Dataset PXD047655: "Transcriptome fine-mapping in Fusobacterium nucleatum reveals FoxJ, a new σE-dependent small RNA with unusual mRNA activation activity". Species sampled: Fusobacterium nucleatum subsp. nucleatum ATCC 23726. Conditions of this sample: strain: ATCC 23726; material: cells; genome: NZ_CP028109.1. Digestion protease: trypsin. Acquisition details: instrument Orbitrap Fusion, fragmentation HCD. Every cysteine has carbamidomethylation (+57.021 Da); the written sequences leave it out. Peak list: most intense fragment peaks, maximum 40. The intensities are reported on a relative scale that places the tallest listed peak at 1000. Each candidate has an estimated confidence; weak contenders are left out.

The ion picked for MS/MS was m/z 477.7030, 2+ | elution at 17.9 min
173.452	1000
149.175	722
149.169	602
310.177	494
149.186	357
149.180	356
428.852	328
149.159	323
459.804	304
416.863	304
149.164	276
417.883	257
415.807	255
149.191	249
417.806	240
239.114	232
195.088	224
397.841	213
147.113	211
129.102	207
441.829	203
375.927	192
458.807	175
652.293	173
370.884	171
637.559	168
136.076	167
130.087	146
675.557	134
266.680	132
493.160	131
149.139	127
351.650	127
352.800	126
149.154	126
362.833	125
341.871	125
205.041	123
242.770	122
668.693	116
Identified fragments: {"y1 +K": 147.11, "y2 +Y": 310.18, "b2 +TH": 239.11, "y1-H2O": 129.10, "y1-NH3": 130.09, "y6-CH4SO": 652.29, "immonium Y": 136.08}
Peptide call: THM[+15.9949]GSDYK
Reliability: 90%
Not ruled out: none
Mods: oxidation on M3
Molecular formula: C39H59N11O15S
Monoisotopic mass: 953.3913 Da
Share of listed intensity explained: 16%
Cleavages seen: 3 of 7
Precursor neutral mass: 953.391 Da